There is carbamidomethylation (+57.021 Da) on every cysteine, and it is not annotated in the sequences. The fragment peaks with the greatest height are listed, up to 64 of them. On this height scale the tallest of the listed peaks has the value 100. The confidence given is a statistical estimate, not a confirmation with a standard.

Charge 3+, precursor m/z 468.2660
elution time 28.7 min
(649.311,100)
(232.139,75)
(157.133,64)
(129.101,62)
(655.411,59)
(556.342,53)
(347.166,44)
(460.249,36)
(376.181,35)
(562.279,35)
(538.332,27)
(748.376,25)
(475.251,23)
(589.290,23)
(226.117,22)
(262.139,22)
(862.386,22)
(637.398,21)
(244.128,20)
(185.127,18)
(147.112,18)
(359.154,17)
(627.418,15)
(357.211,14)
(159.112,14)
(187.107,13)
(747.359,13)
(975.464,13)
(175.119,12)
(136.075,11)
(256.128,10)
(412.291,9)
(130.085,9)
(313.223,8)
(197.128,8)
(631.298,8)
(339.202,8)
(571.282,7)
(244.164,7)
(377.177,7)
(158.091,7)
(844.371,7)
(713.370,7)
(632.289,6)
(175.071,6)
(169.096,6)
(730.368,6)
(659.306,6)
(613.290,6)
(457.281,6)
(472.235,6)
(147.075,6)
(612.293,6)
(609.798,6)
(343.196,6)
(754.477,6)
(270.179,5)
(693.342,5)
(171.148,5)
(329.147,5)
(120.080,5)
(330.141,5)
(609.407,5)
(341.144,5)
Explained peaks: y1 at 147.112, y2 at 262.139, y3 at 376.181, y4 at 475.251, y5 at 562.279, y6 at 649.311, y7 at 748.376, b3 at 313.223, b4 at 412.291, b6 at 556.342, b7 at 655.411, b8 at 754.477, y1-H2O at 129.101, y1-NH3 at 130.085, y2-H2O at 244.128, y3-NH3 at 359.154, y6-H2O at 631.298, y6-NH3 at 632.289, y7-H2O at 730.368, b6-H2O at 538.332, b7-H2O at 637.398, a7 at 627.418, internal SS-CO at 147.075, internal AL-CO at 157.133, internal SV-CO at 159.112, internal SV-H2O at 169.096, internal SS at 175.071, internal AL at 185.127, internal SV at 187.107, internal LVG at 270.179, internal VND at 329.147, internal VGSV at 343.196, internal LVGS at 357.211
Candidate peptides: {"KALVGSVVSSVNDK": "high"}
PTMs: none; Precursor error: -4.7 ppm; Cleavages seen: 10 of 13; Measured neutral mass: 1401.776 Da; Order not fixed by the main ion series: K1-L3, G5-S6

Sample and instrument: The proteins were cleaved with trypsin. Precursors were fragmented using HCD; instrument: Orbitrap Exploris 480.